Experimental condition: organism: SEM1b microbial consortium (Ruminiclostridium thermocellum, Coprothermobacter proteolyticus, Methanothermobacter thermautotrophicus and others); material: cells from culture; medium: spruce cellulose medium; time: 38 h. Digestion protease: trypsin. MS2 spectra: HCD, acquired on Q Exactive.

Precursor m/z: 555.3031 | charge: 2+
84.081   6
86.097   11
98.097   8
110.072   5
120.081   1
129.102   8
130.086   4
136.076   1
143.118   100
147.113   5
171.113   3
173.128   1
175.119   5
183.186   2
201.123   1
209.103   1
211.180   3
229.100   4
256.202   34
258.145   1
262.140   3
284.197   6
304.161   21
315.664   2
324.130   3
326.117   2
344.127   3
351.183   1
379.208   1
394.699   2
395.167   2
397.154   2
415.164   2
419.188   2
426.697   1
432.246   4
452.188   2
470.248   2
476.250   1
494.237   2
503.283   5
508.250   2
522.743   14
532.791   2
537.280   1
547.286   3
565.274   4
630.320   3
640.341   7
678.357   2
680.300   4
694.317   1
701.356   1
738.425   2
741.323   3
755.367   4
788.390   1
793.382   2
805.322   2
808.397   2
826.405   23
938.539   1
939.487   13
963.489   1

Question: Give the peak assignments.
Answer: imm. K-NH3 (84.081) | imm. L/I (86.097) | imm. H (110.072) | y1-H2O (129.102) | y1-NH3 (130.086) | a1 (143.118) | y1 (147.113) | b1 (171.113) | HA internal (209.103) | a2 (256.202) | y2 (262.140) | b2 (284.197) | b5++ (304.161) | ADH internal (324.130) | HAGL internal (379.208) | ADHA internal (395.167) | y4 (432.246) | y9++ (470.248) | y5 (503.283) | y6 (640.341) | b6 (678.357) | y7 (755.367) | y8-H2O (808.397) | y8 (826.405) | y9 (939.487) | b9 (963.489)

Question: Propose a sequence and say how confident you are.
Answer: [Carbamidomethyl]-ILADHAGLDK [85%]

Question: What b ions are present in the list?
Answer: b1, b2, b5, b6 and b9.

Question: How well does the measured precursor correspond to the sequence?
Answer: The mass error is +3.6 ppm, as the calculated m/z is 555.3011.